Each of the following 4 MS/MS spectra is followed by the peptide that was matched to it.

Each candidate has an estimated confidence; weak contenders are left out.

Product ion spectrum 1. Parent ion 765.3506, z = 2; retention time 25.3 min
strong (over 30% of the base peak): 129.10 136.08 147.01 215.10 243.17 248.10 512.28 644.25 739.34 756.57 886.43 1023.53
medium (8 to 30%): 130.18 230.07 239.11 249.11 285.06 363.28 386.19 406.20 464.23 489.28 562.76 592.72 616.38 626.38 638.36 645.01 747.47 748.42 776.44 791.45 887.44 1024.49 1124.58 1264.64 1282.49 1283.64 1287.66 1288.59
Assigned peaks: 147.01 [y1] | 248.10 [y2] | 363.28 [y3] | 464.23 [y4] | 638.36 [y6] | 739.34 [y7] | 886.43 [y8] | 1023.53 [y9] | 512.28 [y9++] | 1124.58 [y10] | 562.76 [y10++] | 1287.66 [y11] | 243.17 [b2] | 406.20 [b3] | 644.25 [b5] | 791.45 [b6] | 1282.49 [b11] | 129.10 [y1-H2O] | 230.07 [y2-H2O] | 489.28 [b4-H2O] | 626.38 [b5-H2O] | 1264.64 [b11-H2O] | 215.10 [a2] | 616.38 [a5] | 756.57 [parent-H2O++] | 136.08 [Imm-Y] | 887.44 [y8 13C] | 1024.49 [y9 13C] | 1283.64 [b11 13C] | 1288.59 [y11 13C]
Peptide: EIYTHFTCATDTK [almost certain]
Share of listed intensity explained: 85%
Backbone bonds with an ion: 10 of 12
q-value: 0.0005
Residues the ladder does not order: E1-I2, C8-A9

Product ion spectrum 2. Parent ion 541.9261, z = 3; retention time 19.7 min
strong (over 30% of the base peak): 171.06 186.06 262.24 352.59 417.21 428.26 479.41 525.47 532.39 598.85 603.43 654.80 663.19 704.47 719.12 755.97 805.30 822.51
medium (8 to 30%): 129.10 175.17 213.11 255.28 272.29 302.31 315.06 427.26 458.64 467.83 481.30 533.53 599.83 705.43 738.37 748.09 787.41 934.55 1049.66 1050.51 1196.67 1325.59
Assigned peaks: 417.21 [y3] | 532.39 [y4] | 603.43 [y5] | 302.31 [y5++] | 704.47 [y6] | 934.55 [y8] | 467.83 [y8++] | 1049.66 [y9] | 525.47 [y9++] | 1196.67 [y10] | 598.85 [y10++] | 1325.59 [y11] | 663.19 [y11++] | 755.97 [y13++] | 171.06 [b2] | 428.26 [b4] | 129.10 [y1-H2O] | 1050.51 [y9 13C]
Peptide: LGQEFDETTADNRK [almost certain]
Share of listed intensity explained: 54%
Backbone bonds with an ion: 10 of 13
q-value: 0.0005
From protein: Myelin P2 protein (Pmp2, P24526)
Position in protein: 67-80
Residues the ladder does not order: E7-T8, N12-K14

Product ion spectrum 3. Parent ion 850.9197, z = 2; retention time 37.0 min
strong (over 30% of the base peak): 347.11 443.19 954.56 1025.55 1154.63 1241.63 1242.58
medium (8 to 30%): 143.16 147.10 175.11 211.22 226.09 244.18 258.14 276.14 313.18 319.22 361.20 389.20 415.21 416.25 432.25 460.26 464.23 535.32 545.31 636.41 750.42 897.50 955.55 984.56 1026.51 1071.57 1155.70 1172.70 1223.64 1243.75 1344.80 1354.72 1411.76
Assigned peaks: 147.10 [y1] | 361.20 [y3] | 464.23 [y4] | 535.32 [y5] | 636.41 [y6] | 750.42 [y7] | 897.50 [y8] | 954.56 [y9] | 1025.55 [y10] | 1154.63 [y11] | 1241.63 [y12] | 1354.72 [y13] | 1411.76 [y14] | 143.16 [b2] | 347.11 [b4] | 460.26 [b5] | 1223.64 [y12-H2O] | 319.22 [a4] | 432.25 [a5] | 955.55 [y9 13C] | 1026.51 [y10 13C] | 1155.70 [y11 13C] | 1242.58 [y12 13C]
Peptide: AAFGLSEAGFNTACLTK [almost certain]
Share of listed intensity explained: 67%
Backbone bonds with an ion: 14 of 16
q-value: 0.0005
From protein: Succinate dehydrogenase [ubiquinone] flavoprotein subunit, mitochondrial (Sdha, Q8K2B3)
Position in protein: 76-92
Residues the ladder does not order: L15-T16

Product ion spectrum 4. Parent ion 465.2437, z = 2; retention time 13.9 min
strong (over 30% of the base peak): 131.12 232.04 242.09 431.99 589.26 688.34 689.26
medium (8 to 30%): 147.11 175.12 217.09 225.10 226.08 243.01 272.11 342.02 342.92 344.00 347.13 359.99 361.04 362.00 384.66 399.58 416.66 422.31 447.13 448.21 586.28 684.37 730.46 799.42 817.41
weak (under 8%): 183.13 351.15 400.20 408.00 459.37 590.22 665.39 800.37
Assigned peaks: 175.12 [y1] | 232.04 [y2] | 347.13 [y3] | 589.26 [y5] | 688.34 [y6] | 242.09 [b2] | 225.10 [b2-NH3] | 590.22 [y5 13C] | 689.26 [y6 13C]
Peptide: LQVNQDGR [highly likely]
Share of listed intensity explained: 42%
Backbone bonds with an ion: 5 of 7
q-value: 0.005
From protein: 1-phosphatidylinositol 4,5-bisphosphate phosphodiesterase beta-3 (Plcb3, P51432)
Position in protein: 162-169
Residues the ladder does not order: L1-Q2, N4-Q5

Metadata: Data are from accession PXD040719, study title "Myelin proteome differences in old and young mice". Species of origin: Mus musculus. The protein sample was treated with trypsin for digestion. MS/MS on Orbitrap Fusion Lumos, fragmentation by HCD. Fragment tolerance: 0.5 m/z.